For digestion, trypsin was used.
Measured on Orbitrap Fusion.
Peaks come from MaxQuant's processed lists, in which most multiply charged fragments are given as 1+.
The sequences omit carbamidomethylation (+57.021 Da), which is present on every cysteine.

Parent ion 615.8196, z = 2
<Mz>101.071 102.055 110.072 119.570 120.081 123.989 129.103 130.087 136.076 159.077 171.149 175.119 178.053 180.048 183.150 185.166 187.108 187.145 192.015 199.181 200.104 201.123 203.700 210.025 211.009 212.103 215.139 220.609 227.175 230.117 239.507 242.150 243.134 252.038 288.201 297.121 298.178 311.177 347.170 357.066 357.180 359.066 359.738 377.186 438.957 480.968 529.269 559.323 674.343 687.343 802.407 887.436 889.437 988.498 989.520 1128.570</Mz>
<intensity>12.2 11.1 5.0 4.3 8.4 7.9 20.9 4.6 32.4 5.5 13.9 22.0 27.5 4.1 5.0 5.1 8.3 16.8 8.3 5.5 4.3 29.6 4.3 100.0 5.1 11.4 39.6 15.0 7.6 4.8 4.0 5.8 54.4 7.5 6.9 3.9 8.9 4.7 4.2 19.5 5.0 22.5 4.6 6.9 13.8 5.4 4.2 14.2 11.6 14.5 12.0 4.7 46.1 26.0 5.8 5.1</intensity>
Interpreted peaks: 175.12 is y1 +R, 288.20 is y2 +L, 559.32 is y5 +AAE, 674.34 is y6 +D, 802.41 is y7 +Q, 889.44 is y8 +S, 988.50 is y9 +V, 243.13 is b2 +IE, 215.14 is a2, 101.07 is imm(Q), 102.06 is imm(E)
Candidate: IEVSQDAAELR (99%)
Theoretical neutral mass: 1229.6252 Da | Share of listed intensity explained: 33% | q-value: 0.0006 | Measured neutral mass: 1229.625 Da | Stretches of unproven order: I1-E2, A7-E9